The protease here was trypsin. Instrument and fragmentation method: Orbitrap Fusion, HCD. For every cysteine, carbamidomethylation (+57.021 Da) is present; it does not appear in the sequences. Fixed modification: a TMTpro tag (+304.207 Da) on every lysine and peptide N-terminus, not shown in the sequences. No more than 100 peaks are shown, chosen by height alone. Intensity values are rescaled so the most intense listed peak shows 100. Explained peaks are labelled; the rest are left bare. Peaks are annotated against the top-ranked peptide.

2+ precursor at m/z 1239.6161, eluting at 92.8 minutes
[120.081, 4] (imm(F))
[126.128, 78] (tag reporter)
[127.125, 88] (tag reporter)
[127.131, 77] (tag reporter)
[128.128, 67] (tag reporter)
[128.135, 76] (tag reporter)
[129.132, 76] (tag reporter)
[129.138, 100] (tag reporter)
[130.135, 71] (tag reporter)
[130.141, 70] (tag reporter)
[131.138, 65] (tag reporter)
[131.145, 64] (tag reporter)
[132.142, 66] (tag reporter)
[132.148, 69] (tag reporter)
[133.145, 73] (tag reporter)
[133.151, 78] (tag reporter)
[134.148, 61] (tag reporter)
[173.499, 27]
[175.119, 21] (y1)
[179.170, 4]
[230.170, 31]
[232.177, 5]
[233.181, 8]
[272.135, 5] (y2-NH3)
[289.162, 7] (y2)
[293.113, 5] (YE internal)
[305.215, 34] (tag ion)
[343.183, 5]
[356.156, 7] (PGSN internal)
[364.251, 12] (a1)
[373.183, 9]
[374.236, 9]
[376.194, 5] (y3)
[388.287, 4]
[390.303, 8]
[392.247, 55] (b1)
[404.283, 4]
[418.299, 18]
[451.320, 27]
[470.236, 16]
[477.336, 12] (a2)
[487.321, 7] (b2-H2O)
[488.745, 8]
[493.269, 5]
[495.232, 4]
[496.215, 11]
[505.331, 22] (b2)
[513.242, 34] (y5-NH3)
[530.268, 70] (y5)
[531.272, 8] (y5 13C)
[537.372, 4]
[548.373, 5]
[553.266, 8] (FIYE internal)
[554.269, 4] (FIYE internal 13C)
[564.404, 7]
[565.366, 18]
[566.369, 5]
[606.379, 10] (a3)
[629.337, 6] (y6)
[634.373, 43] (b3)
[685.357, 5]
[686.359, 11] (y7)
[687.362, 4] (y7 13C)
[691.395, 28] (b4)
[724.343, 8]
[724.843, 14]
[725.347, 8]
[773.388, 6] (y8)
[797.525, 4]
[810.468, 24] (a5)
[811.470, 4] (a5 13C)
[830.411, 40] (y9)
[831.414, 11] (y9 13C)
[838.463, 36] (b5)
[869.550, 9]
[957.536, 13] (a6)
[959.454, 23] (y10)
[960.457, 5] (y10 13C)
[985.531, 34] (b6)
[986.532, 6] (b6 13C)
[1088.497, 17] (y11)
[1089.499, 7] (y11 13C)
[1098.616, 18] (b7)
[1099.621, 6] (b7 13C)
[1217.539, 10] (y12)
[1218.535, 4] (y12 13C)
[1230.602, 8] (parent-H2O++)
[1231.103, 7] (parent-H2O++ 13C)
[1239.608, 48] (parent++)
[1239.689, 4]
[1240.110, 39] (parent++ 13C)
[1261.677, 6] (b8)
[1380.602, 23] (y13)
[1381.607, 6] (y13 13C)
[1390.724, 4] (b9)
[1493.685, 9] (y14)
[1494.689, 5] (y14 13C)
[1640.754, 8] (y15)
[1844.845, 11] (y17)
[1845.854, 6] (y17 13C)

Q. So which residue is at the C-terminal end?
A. R, that is, arginine.

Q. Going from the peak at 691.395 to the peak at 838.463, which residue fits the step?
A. The spacing comes out at 147.068. That corresponds to phenylalanine (F), residue mass 147.068.

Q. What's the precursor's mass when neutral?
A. The value is 2477.218 Da, the product of (m/z − 1.00728) and 2.

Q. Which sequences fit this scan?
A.
1. SLEGFFIYEEEGSGVPGSNR, high

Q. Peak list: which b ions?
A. b1, b2, b3, b4, b5, b6, b7, b8 and b9.

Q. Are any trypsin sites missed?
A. The peptide contains none.

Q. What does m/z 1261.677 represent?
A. You are looking at b8 at m/z 1261.677, which corresponds to the first 8 residues (SLEGFFIY), charge 1+.